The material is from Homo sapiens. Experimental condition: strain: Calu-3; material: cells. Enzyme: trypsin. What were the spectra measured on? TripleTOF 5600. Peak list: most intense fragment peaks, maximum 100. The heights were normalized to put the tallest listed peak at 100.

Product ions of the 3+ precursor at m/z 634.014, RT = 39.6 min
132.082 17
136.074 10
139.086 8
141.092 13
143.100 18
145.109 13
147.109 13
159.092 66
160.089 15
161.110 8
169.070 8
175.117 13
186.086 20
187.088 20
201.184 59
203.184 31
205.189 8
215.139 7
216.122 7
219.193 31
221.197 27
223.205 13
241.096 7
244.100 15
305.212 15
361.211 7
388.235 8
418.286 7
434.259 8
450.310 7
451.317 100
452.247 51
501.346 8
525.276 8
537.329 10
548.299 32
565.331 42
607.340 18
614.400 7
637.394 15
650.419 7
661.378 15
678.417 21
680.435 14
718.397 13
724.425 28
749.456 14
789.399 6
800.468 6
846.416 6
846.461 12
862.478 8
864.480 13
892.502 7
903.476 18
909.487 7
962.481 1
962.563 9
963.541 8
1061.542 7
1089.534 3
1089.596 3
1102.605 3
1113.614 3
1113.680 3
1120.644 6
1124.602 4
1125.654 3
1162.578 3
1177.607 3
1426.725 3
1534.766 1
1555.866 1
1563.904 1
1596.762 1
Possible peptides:
1) [+304.2054]-ENLGQGWMTQK[+304.2054] (firm)
Mods: an iTRAQ 8-plex tag on the N-terminus and an iTRAQ 8-plex tag on K11; Molecular formula: C69[13C]14H134N22[15N]2O24S; Monoisotopic mass: 1899.0134 Da; Explained intensity: 28%; Backbone bonds with an ion: 8 of 10; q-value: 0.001; Species: Homo sapiens; Precursor neutral mass: 1899.020 Da; Order taken from the database: W7-M8, T9-Q10
Ions assigned:
159.092,immonium W
305.212,whole tag
434.259,b1
451.317,y1
548.299,b2
661.378,b3
680.435,y3
718.397,b4
846.461,b5
903.476,b6